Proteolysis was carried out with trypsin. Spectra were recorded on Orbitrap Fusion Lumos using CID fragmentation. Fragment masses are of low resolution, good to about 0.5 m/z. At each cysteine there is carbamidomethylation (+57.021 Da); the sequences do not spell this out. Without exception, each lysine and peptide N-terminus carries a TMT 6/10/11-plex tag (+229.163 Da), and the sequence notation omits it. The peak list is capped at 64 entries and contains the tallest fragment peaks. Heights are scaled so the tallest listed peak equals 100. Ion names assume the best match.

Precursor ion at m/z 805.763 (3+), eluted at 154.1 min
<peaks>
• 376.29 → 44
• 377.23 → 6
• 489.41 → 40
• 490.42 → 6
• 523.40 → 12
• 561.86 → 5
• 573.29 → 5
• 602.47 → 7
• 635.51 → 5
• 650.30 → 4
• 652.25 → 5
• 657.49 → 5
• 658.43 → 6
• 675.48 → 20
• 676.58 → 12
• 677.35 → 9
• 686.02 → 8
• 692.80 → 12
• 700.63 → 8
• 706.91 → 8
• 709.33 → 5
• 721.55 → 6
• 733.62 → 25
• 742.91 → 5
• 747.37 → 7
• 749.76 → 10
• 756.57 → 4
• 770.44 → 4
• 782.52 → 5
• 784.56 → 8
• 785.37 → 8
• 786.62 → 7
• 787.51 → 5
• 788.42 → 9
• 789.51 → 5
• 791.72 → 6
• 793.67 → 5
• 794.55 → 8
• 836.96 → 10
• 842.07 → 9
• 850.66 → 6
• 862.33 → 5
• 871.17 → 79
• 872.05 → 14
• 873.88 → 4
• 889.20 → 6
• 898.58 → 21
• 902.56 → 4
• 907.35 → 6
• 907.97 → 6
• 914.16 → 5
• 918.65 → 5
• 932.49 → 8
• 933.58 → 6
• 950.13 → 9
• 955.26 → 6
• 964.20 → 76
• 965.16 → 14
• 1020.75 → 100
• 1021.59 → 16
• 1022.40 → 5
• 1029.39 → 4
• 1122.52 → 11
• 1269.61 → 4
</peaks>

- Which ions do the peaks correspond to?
  376.29	y1 +K
489.41	y2 +L
675.48	y3 +W
932.49	y5 +QE
523.40	y6^2 +L
902.56	b6
1122.52	b8 +GY
561.86	b8^2
1269.61	b9 +F
635.51	b9^2
686.02	b10^2 +T
871.17	b13^2 +LQE
964.20	b14^2 +W
1020.75	b15^2 +L
658.43	y3-NH3
733.62	b11-H2O^2
377.23	y1+i
490.42	y2+i
933.58	y5+i

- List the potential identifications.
  LDAQNMGYFTLQEWLK
Estimated confidence: 99%

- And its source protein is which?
  DCN1-like protein 4 (DCUN1D4, Q92564), residues 148 to 163.

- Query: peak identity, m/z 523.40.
  m/z 523.40 is due to y6^2, that is, the last 6 residues (LQEWLK), charge 2+.

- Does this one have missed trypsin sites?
  Count: 0.